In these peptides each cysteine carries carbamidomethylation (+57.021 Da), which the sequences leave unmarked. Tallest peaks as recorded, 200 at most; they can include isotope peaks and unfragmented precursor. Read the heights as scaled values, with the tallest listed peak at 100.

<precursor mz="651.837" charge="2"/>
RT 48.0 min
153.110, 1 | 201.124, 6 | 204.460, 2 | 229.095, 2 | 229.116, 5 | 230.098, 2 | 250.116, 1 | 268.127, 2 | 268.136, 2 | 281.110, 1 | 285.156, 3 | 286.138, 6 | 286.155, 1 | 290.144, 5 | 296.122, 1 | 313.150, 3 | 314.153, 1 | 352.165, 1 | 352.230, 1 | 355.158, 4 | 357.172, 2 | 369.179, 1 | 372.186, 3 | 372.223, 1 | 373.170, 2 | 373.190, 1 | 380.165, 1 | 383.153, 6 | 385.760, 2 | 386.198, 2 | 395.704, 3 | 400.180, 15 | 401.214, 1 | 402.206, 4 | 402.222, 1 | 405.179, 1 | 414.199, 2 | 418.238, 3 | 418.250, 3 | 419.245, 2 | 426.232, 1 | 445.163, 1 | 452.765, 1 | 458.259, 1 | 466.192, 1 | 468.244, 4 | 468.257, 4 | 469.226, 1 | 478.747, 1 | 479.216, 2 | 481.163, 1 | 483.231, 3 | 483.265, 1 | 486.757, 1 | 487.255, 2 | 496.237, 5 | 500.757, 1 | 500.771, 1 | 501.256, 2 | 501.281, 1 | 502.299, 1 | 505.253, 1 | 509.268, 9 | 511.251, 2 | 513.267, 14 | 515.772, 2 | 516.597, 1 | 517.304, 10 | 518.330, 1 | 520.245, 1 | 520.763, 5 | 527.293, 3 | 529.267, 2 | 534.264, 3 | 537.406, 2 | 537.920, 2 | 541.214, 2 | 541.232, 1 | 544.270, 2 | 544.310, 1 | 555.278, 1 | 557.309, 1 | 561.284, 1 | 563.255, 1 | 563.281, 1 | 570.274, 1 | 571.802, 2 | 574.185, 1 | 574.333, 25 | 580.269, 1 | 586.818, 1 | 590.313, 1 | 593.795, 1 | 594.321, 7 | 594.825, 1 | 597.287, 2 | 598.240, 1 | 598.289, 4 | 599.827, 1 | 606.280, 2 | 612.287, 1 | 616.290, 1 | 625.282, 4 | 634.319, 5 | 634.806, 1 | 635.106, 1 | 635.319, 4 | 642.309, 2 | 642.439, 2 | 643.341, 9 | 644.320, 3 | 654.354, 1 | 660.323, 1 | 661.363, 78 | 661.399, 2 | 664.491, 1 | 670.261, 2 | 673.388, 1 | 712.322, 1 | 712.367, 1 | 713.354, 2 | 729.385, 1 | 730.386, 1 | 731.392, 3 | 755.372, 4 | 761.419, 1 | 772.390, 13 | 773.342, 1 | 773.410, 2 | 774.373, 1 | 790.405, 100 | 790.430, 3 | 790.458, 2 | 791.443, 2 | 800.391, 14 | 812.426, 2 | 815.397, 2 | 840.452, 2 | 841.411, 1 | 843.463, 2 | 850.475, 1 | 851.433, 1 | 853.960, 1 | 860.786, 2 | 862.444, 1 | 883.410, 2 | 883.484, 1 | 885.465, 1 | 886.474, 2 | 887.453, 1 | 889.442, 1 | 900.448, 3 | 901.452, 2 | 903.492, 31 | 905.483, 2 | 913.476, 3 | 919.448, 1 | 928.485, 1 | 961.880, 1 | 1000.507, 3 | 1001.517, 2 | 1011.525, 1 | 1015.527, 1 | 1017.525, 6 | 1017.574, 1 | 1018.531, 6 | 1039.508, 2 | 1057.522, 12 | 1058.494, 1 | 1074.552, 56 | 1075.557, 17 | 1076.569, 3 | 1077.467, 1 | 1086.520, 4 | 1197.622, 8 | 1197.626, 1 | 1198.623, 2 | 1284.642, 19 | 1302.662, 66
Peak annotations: 790.405 (y7) | 661.363 (y6) | 1302.662 (prec) | 1074.552 (y10) | 903.492 (y8) | 574.333 (y5) | 1075.557 (y10 13C) | 400.180 (b4) | 513.267 (b5) | 772.390 (y7-H2O) | 1057.522 (y10-NH3) | 517.304 (y4) | 643.341 (y6-H2O) | 509.268 (y9^2+) | 594.321 (y11^2+) | 383.153 (b4-NH3) | 286.138 (b3) | 201.124 (a2) | 1017.525 (y9) | 1018.531 (y9 13C) | 290.144 (y2) | 496.237 (b5-NH3) | 229.116 (b2) | 625.282 (b6-NH3) | 1076.569 (y10 13C2) | 418.238 (y3) | 395.704 (y7^2+) | 372.186 (a4) | 285.156 (int LGN) | 1000.507 (y9-NH3) | 414.199 (int GNLE) | 373.170 (int ESGV) | 529.267 (y10-NH3^2+) | 1001.517 (y9-NH3 13C) | 642.309 (b6) | 268.127 (b3-H2O) | 419.245 (y3 13C) | 886.474 (y8-NH3) | 712.322 (b7-NH3) | 885.465 (y8-H2O) | 373.190 (a4 13C) | 500.757 (y9-NH3^2+) | 401.214 (y3-NH3) | 594.825 (y11^2+ 13C) | 557.309 (y5-NH3) | 372.223 (int SGVK)
Best candidate: DLGNLESGVKDR
Conf.: high
Close rivals: none
Mods: none
Molecular formula: C53H91N17O21
Calculated mass: 1301.6575 Da
Intensity explained: 68%
Bonds covered: 10 of 11
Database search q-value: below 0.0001
Measured neutral mass: 1301.659 Da
Stretches of unproven order: D11-R12

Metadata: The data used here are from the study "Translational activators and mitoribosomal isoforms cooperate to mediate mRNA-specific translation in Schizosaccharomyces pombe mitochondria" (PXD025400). The sample under study is from Schizosaccharomyces pombe 927. The sample: material: mitochondria; extract: anti-cMyc immunoprecipitate. For digestion, trypsin was used. For these measurements the instrument was timsTOF Pro.